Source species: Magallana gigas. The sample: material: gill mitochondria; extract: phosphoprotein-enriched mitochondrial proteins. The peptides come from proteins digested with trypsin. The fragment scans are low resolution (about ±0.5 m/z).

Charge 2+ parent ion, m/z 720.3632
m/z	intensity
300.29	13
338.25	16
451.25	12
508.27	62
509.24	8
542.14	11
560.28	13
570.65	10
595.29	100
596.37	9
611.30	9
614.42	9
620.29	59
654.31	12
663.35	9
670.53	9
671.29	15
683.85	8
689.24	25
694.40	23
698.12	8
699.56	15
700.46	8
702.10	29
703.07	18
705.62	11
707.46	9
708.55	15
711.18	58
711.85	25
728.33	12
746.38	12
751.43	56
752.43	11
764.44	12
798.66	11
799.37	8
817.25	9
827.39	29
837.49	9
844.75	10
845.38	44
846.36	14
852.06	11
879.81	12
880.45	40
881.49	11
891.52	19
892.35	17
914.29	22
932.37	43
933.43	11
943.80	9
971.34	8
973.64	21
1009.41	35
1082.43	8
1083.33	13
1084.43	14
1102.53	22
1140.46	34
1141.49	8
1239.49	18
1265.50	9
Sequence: SIVMEEGVSGLYR, confident
Chemical formula: C62H102N16O21S; Monoisotopic mass: 1438.7126 Da; Bonds covered: 11 of 12; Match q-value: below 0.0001; Residues whose order the peaks leave open: S1-I2
Peak labels:
338.25 y2 +YR
451.25 y3 +L
508.27 y4 +G
595.29 y5 +S
694.40 y6 +V
751.43 y7 +G
880.45 y8 +E
1009.41 y9 +E
1140.46 y10 +M
1239.49 y11 +V
620.29 y11^2
300.29 b3 +SIV
560.28 b5 +ME
689.24 b6 +E
746.38 b7 +G
845.38 b8 +V
932.37 b9 +S
1102.53 b11 +GL
1265.50 b12 +Y
671.29 b6-H2O
728.33 b7-H2O
827.39 b8-H2O
971.34 b10-H2O
1084.43 b11-H2O
711.18 precursor-H2O^2
509.24 y4 iso1
596.37 y5 iso1
752.43 y7 iso1
846.36 b8 iso1
881.49 y8 iso1
933.43 b9 iso1
1141.49 y10 iso1